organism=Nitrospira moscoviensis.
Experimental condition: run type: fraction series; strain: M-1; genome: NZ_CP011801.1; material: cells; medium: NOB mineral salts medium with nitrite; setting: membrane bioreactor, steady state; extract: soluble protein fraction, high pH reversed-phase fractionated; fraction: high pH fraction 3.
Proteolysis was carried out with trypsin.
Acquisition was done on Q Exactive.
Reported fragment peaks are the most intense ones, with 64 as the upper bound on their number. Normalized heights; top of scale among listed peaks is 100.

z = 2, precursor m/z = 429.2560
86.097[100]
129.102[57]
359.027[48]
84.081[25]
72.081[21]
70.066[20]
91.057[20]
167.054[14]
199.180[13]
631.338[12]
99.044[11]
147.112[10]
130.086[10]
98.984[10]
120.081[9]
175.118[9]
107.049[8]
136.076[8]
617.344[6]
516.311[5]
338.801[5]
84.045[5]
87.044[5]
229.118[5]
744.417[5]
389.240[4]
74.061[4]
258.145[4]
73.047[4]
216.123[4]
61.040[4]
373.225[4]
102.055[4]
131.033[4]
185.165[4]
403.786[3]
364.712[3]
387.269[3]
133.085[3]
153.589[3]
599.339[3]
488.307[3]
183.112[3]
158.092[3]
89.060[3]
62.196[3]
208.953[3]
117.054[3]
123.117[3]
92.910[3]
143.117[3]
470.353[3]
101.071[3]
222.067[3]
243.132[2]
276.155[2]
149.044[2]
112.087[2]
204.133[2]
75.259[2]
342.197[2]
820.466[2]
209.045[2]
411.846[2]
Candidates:
- LLDEIVR (prob. 0.98)
Calculated mass: 856.5018 Da; Intensity explained: 33%; Cleavages seen: 5 of 6; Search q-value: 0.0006; Organism: Nitrospira moscoviensis; Measured neutral mass: 856.497 Da; Residues whose order the peaks leave open: I5-V6
Identified fragments: 72.08 imm(V); 84.05 imm(E-H2O); 86.10 imm(L/I); 102.06 imm(E); 112.09 imm(R-NH3); 158.09 y1-NH3; 175.12 y1; 199.18 a2; 342.20 b3; 387.27 y3; 516.31 y4; 631.34 y5; 744.42 y6